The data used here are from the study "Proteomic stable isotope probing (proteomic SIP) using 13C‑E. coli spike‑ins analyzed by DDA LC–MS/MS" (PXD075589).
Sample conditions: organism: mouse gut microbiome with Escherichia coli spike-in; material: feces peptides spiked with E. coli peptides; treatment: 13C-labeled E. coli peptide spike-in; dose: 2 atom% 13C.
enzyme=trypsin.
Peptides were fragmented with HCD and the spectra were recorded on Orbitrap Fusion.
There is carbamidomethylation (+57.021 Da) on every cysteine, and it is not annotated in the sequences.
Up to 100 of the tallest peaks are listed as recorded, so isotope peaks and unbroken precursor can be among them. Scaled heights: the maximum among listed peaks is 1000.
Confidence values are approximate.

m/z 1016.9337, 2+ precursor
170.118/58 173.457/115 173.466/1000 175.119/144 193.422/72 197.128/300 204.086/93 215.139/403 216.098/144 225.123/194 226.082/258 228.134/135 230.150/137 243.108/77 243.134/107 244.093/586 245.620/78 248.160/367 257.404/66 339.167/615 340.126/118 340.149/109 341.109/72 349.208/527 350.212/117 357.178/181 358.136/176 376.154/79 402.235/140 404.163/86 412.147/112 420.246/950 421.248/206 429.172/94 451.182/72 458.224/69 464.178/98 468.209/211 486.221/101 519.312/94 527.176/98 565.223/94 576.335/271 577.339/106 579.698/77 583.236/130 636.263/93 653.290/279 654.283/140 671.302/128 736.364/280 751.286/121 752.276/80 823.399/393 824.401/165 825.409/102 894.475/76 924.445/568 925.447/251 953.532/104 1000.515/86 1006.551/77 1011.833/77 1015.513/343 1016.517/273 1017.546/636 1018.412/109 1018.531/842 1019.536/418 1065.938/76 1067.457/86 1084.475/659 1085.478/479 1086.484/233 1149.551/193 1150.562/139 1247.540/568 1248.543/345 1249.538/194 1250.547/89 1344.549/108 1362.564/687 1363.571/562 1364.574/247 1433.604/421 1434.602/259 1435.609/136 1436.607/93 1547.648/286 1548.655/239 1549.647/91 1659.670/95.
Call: ELNENADYCTSCGVATTK
Match probability: 99%
Modifications: only the fixed ones; Calculated mass: 2031.8514 Da; Intensity explained: 69%; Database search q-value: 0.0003; Observed mass: 2031.853 Da; Order not shown by the fragments: E1-L2, T17-K18
Ion assignments:
215.139 → a2
216.098 → internal NE-CO
225.123 → b2-H2O
226.082 → internal NE-H2O
228.134 → internal LN
230.150 → y2-H2O
243.134 → b2
244.093 → internal NE
248.160 → y2
339.167 → b3-H2O
340.126 → internal NEN-H2O
340.149 → b3-NH3
349.208 → y3
350.212 → y3 13C
357.178 → b3
358.136 → internal NEN
402.235 → y4-H2O
404.163 → internal SCGV
420.246 → y4
421.248 → y4 13C
429.172 → internal NENA
458.224 → a4
464.178 → internal NADY
468.209 → b4-H2O
486.221 → b4
519.312 → y5
576.335 → y6
577.339 → y6 13C
583.236 → b5-NH3
653.290 → b6-H2O
671.302 → b6
736.364 → y7
823.399 → y8
824.401 → y8 13C
825.409 → y8 13C2
924.445 → y9
925.447 → y9 13C
1067.457 → y10-NH3
1084.475 → y10
1085.478 → y10 13C
1086.484 → y10 13C2
1247.540 → y11
1248.543 → y11 13C
1249.538 → y11 13C2
1250.547 → y11 13C3
1344.549 → y12-H2O
1362.564 → y12
1363.571 → y12 13C
1364.574 → y12 13C2
1433.604 → y13
1434.602 → y13 13C
1435.609 → y13 13C2
1436.607 → y13 13C3
1547.648 → y14
1548.655 → y14 13C
1549.647 → y14 13C2
1659.670 → y15-NH3